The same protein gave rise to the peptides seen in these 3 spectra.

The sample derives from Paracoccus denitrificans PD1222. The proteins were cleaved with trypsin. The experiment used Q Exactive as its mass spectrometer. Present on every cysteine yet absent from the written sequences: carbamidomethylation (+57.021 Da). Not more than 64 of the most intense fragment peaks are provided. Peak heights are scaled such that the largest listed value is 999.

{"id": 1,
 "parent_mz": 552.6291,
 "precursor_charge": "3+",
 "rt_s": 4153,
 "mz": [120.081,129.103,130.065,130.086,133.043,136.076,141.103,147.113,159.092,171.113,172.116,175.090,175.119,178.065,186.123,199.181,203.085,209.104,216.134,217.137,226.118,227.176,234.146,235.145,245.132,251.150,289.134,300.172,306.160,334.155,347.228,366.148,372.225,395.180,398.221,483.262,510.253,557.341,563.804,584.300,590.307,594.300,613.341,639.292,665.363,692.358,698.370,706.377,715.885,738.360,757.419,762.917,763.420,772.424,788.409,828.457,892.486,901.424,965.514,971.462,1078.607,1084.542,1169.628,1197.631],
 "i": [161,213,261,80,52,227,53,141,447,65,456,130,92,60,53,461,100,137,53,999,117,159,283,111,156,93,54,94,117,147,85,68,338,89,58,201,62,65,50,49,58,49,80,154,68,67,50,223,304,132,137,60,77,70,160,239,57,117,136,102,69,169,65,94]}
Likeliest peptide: MLWFLHAAEGKPQK
Estimated probability: 99%
Fragment matches:
- 217.137: a2+
- 159.092: imm(W)
- 372.225: y3+
- 828.457: y8+
- 706.377: y12++
- 129.103: y1-H2O+
- 483.262: y9++
- 120.081: imm(F)
- 245.132: b2+
- 147.113: y1+
- 757.419: y7+
- 965.514: y9+
- 130.086: y1-NH3+
- 613.341: y11++
- 763.420: y13++ iso1
- 1078.607: y10+
- 557.341: y5+
- 762.917: y13++
- 398.221: int FLH
- 584.300: int WFLH

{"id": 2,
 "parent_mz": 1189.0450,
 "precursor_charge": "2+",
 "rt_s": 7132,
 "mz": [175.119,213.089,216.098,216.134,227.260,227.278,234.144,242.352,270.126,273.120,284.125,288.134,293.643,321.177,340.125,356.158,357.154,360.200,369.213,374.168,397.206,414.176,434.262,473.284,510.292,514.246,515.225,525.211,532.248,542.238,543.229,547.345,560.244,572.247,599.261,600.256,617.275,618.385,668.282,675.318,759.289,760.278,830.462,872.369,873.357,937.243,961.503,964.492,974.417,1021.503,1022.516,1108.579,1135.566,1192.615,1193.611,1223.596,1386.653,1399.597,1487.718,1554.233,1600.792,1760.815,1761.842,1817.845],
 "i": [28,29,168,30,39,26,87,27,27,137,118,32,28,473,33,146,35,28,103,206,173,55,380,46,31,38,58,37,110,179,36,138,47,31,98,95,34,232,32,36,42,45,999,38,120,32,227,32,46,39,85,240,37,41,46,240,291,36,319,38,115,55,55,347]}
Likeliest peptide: TGNTWGCLTYDFMPDAIISSK
Estimated probability: 99%
Fragment matches:
- 830.462: y8+
- 321.177: y3+
- 434.262: y4+
- 1817.845: y16+
- 1487.718: y13+
- 1386.653: y12+
- 1108.579: y10+
- 1223.596: y11+
- 618.385: y6+
- 961.503: y9+
- 374.168: b4+
- 542.238: b5-H2O+
- 397.206: int PDAI
- 216.098: int NT
- 356.158: b4-H2O+
- 547.345: y5+
- 273.120: b3+
- 873.357: b8-NH3+
- 284.125: int PDA
- 1600.792: y14+
- 532.248: a5+
- 599.261: b6-H2O+
- 234.144: y2+
- 1760.815: y15+
- 560.244: b5+
- 974.417: b9-NH3+
- 760.278: b7-NH3+
- 759.289: b7-H2O+
- 872.369: b8-H2O+
- 543.229: b5-NH3+
- 617.275: b6+
- 288.134: int TW
- 510.292: int PDAII
- 216.134: y2-H2O+
- 213.089: int PD
- 270.126: int TW-H2O

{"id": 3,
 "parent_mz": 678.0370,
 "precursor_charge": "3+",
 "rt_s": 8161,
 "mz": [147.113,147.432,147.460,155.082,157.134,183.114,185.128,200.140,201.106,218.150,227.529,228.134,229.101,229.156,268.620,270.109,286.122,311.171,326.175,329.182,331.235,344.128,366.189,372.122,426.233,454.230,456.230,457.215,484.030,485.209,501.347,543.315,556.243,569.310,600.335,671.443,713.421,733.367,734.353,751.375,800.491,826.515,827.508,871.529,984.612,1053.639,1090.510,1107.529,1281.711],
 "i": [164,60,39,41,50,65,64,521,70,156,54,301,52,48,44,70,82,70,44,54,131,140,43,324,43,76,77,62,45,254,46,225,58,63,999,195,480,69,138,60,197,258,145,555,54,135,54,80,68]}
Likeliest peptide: NLTAGFFPMGAVILGPDLAK
Estimated probability: 99%
Fragment matches:
- 600.335: y6+
- 200.140: a2+
- 713.421: y7+
- 228.134: b2+
- 826.515: y8+
- 543.315: y5+
- 147.113: y1+
- 218.150: y2+
- 734.353: b7-NH3+
- 1053.639: y11+
- 331.235: y3+
- 286.122: int PMG
- 1107.529: b11+
- 456.230: int PMGAV
- 201.106: int PM-CO
- 270.109: int GPD
- 311.171: b3-H2O+
- 733.367: b7-H2O+
- 1281.711: y13+
- 185.128: int LA
- 569.310: int PMGAVI
- 751.375: b7+
- 329.182: b3+
- 1090.510: b11-NH3+
- 229.101: int PM
- 157.134: int LA-CO
- 155.082: int GP

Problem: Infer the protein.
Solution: Aminotransferase (Pden_3984, A1B956).

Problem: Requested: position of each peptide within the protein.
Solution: MLWFLHAAEGKPQK (127-140), TGNTWGCLTYDFMPDAIISSK (265-285), NLTAGFFPMGAVILGPDLAK (286-305).

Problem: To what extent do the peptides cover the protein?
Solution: covered=55; length=453 residues; coverage=12%